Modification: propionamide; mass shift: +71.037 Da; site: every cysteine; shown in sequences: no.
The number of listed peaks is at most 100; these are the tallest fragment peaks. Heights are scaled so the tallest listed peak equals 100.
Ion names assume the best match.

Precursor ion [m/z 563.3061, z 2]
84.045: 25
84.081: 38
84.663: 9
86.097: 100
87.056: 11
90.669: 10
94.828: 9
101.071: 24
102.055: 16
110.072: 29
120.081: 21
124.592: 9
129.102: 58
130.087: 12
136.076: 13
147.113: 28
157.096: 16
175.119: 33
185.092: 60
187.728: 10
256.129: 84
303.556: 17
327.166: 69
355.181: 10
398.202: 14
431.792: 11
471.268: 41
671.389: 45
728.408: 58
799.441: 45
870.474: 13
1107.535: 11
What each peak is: a2 = 157.096, y1 = 175.119, b2 = 185.092, b3 = 256.129, b4 = 327.166, b5 = 398.202, y11²⁺ = 471.268, y7 = 671.389, y8 = 728.408, y9 = 799.441, y10 = 870.474
Putative IDs:
* [+42.0106]-AAAAAGPVAAASR - high, 99%
PTMs: acetylation on the N-terminus; Calculated monoisotopic mass: 1124.5938 Da; Precursor mass error: +3.4 ppm; Share of listed intensity explained: 50%; Bond coverage: 6 of 12; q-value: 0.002; Protein: Protein SGT1 homolog (SUGT1, Q2KIK0); Residues: 2-14; Stretches of unproven order: A1-A2, P7-S12

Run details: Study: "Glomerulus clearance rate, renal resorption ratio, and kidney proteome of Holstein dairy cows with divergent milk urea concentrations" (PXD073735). The origin of the sample is Bos taurus. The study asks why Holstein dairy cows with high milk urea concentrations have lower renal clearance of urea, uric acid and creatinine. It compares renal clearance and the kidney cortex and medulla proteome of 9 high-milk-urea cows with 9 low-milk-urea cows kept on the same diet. Experimental condition: strain: German Holstein; material: kidney cortex and medulla; medium: total mixed ration, 15% crude protein. The sample was digested using trypsin. The peptides were measured on Q Exactive HF.